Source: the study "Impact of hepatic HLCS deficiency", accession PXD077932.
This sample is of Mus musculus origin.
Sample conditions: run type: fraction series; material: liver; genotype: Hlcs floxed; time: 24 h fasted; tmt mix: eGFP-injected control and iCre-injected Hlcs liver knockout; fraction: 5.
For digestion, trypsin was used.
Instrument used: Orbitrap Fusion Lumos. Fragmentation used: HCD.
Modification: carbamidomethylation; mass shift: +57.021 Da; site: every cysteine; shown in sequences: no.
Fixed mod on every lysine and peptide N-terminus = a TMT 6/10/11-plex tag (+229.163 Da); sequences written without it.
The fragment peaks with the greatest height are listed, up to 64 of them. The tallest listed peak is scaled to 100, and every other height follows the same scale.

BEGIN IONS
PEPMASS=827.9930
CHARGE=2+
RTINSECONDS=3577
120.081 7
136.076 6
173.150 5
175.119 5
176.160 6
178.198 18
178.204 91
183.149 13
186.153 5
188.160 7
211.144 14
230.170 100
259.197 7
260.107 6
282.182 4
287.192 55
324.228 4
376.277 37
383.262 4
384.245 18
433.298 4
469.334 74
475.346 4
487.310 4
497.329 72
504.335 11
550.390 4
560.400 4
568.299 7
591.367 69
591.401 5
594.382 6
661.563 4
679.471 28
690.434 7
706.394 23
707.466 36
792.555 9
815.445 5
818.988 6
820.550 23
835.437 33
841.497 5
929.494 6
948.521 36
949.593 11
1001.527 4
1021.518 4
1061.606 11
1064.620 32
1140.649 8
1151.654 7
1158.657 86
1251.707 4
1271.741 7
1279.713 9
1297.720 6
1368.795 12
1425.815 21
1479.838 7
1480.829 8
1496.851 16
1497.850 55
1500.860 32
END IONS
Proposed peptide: GPLPIIEDSQK (firm, 99%)
Modified residues: only the fixed ones | Monoisotopic mass: 1653.9707 Da | Share of listed intensity explained: 70% | Bond coverage: 10 of 10 | Protein: Cytochrome P450 2C44 (Cyp2c23, E9Q5K4) | Protein positions: 102-112 | Taxon: Mus musculus | Neutral mass: 1653.971 Da | Order not shown by the fragments: none
Annotated peaks: whole tag = 230.170 | y8 = 1158.657 | a3 = 469.334 | b3 = 497.329 | y3 = 591.367 | b1 = 287.192 | y1 = 376.277 | b5 = 707.466 | y6 = 948.521 | y5 = 835.437 | b8 = 1064.620 | a5 = 679.471 | y4 = 706.394 | b6 = 820.550 | b2 = 384.245 | PL internal = 211.144 | PL-CO internal = 183.149 | y10 = 1368.795 | y7 = 1061.606 | b7 = 949.593 | y2 = 504.335 | a6 = 792.555 | b10 = 1279.713 | y8-H2O = 1140.649 | a1 = 259.197 | y9 = 1271.741 | b9 = 1151.654 | PIIED internal = 568.299 | b4 = 594.382 | precursor-H2O++ = 818.988 | LPI internal = 324.228 | y2-NH3 = 487.310